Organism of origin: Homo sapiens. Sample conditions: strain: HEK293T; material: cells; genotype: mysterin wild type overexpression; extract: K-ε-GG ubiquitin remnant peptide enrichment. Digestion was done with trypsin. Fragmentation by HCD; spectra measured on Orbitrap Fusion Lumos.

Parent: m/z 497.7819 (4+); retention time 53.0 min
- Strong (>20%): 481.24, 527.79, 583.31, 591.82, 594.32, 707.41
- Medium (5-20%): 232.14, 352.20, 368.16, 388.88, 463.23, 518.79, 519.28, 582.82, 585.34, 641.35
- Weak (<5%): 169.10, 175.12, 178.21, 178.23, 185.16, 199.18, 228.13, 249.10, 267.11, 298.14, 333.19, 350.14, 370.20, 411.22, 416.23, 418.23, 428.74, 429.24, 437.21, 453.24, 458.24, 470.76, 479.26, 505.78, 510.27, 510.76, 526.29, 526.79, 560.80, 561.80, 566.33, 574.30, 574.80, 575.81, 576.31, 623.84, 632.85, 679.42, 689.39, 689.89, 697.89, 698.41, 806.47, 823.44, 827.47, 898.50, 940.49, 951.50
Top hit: [+42.0106]-SHTILLVQPTK[+114.0429]RPEGR [99%]
Share of listed intensity explained: 82% | Cleavages seen: 12 of 15 | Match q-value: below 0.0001 | Neutral mass: 1987.098 Da | Order taken from the database: S1-H2, K11-R12, P13-E14
Explained peaks: 175.12 y1, 228.13 int. VQ, 232.14 y2, 249.10 b2-H2O, 267.11 b2, 350.14 b3-H2O, 352.20 y8³⁺, 368.16 b3, 428.74 y6²⁺, 453.24 a4, 458.24 y4, 463.23 b4-H2O, 479.26 y7²⁺, 481.24 b4, 518.79 y8-H2O²⁺, 519.28 y8-NH3²⁺, 527.79 y8²⁺, 566.33 a5, 576.31 b5-H2O, 582.82 y9-H2O²⁺, 583.31 y9-NH3²⁺, 591.82 y9²⁺, 594.32 b5, 632.85 y10-NH3²⁺, 641.35 y10²⁺, 679.42 a6, 689.39 b6-H2O, 697.89 y11²⁺, 707.41 b6, 806.47 b7, 823.44 int. PTK[+114.0429]RPE, 940.49 y7-NH3